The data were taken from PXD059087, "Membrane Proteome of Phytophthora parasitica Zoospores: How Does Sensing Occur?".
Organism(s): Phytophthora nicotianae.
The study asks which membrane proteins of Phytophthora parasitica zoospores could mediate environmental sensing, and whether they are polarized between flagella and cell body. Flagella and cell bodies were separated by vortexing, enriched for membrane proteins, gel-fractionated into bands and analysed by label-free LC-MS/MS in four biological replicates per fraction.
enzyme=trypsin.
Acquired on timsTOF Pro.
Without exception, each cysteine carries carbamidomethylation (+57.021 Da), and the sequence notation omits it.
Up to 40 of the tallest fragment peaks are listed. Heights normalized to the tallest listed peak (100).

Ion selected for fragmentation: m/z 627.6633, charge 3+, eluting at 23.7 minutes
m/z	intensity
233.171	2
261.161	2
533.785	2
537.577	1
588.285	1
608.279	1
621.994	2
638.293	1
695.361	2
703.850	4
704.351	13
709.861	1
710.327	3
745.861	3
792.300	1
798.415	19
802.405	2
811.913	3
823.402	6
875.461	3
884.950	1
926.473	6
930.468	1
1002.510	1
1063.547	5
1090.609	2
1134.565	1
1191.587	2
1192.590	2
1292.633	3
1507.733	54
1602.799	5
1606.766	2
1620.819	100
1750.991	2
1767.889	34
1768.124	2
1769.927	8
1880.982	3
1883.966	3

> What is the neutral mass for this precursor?
Neutral mass = 3 × (m/z − 1.00728) = 1879.968 Da.

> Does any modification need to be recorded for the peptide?
No, nothing to report.

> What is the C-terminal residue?
R, arginine.

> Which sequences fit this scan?
* IFITNTGAHQPSYIYR, 99%

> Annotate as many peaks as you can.
b2 at 261.161, prec-NH3^3 at 621.994, y12^2 at 703.850, y13-NH3^2 at 745.861, y6 at 798.415, y14-NH3^2 at 802.405, y7 at 926.473, y8 at 1063.547, y9 at 1134.565, y10 at 1191.587, y10+i at 1192.590, y11 at 1292.633, y13 at 1507.733, y14-H2O at 1602.799, y14 at 1620.819, y15 at 1767.889, prec at 1880.982

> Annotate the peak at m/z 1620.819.
That peak, m/z 1620.819, is y14: the last 14 residues (ITNTGAHQPSYIYR), charge 1+.

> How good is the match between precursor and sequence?
Calculation gives m/z 627.6600, hence an error of +5.3 ppm.